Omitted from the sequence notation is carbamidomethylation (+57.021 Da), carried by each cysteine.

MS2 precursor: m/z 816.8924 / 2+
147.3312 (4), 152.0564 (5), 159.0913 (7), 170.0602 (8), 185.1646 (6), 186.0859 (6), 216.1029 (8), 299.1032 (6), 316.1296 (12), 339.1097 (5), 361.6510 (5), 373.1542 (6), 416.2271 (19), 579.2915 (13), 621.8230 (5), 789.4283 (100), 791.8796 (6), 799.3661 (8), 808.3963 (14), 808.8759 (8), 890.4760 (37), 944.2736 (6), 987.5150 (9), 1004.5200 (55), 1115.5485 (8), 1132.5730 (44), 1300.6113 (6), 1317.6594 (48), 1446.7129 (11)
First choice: WEGQQNTPLYSGPR
Est. probability: 99%
Lower-ranked matches: none
Precursor mass error: +0.6 ppm; Share of listed intensity explained: 77%; Backbone bonds with an ion: 9 of 13; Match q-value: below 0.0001
Marked peaks: 159.0913 is W immonium, 316.1296 is b2, 373.1542 is b3, 416.2271 is y4, 579.2915 is y5, 621.8230 is y11-H2O²⁺, 789.4283 is y7, 890.4760 is y8, 1004.5200 is y9, 1115.5485 is y10-NH3, 1132.5730 is y10, 1317.6594 is y12, 1446.7129 is y13

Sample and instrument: The specimen is from Ferrimicrobium acidiphilum DSM 19497. The sample: strain: DSM 19497; material: cells. The sample was digested using trypsin. For these measurements the instrument was Orbitrap Fusion and fragmentation was done by HCD.